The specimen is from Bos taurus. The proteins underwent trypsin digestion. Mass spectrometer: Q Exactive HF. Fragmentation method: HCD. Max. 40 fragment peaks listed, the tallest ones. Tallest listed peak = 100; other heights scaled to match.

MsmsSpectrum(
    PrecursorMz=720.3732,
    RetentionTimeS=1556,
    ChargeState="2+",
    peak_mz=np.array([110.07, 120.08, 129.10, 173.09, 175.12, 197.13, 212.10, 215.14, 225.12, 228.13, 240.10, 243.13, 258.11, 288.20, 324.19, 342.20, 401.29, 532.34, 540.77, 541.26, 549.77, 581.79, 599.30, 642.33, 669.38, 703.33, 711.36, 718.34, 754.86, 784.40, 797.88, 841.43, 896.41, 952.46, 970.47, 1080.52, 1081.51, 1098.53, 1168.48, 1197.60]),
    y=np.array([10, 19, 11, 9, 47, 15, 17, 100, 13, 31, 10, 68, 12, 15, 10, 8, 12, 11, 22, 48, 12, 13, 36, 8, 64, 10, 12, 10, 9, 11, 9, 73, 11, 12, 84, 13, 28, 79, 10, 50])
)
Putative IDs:
* EIVQEGDHMIIR	0.99
Modified residues: none | Chemical formula: C61H102N18O20S | Calculated mass: 1438.7238 Da | Observed mass: 1438.732 Da
Identified fragments:
ion	m/z
y1	175.12
y2	288.20
y3	401.29
y5	669.38
y6	784.40
y7	841.43
y8	970.47
y9	1098.53
y9++	549.77
y10	1197.60
b2	243.13
b3	342.20
b5	599.30
y8-H2O	952.46
y9-H2O	1080.52
y9-NH3	1081.51
y9-H2O++	540.77
y9-NH3++	541.26
b2-H2O	225.12
b3-H2O	324.19
a2	215.14
precursor-H2O++	711.36
int VQ	228.13
int QE-H2O	240.10
int QE	258.11
immonium H	110.07